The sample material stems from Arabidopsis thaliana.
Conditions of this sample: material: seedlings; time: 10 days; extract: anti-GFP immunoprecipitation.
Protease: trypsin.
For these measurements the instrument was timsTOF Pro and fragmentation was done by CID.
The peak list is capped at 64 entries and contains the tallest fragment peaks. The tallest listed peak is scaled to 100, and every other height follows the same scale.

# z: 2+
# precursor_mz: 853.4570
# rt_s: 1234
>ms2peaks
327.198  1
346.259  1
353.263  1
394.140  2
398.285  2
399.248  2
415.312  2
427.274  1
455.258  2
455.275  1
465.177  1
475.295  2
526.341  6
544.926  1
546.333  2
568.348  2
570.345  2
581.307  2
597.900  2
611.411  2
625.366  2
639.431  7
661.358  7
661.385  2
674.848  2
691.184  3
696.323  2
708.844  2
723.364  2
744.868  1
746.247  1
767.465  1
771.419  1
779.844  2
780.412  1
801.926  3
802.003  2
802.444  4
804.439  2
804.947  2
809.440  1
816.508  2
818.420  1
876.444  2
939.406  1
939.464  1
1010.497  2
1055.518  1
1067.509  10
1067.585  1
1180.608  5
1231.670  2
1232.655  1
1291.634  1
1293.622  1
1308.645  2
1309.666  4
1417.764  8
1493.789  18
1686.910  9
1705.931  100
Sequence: VLK(+57.02)QIGAYDDAEKAK [moderate, 75%] / (+57.02)-VLKQIGAYDDAEKAK [very low, 15%]
Precursor neutral mass: 1704.899 Da
Annotation, taking the likeliest candidate:
- 398.285: b_3
- 427.274: int. LK(+57.02)Q
- 475.295: y_4
- 526.341: b_4
- 546.333: y_5
- 639.431: b_5
- 661.358: y_6
- 767.465: b_7
- 771.419: b_14-H2O^2+
- 780.412: b_14^2+
- 939.464: y_8
- 1010.497: y_9
- 1067.509: y_10
- 1180.608: y_11
- 1231.670: b_11
- 1291.634: y_12-NH3
- 1308.645: y_12
- 1493.789: y_13
- 1705.931: p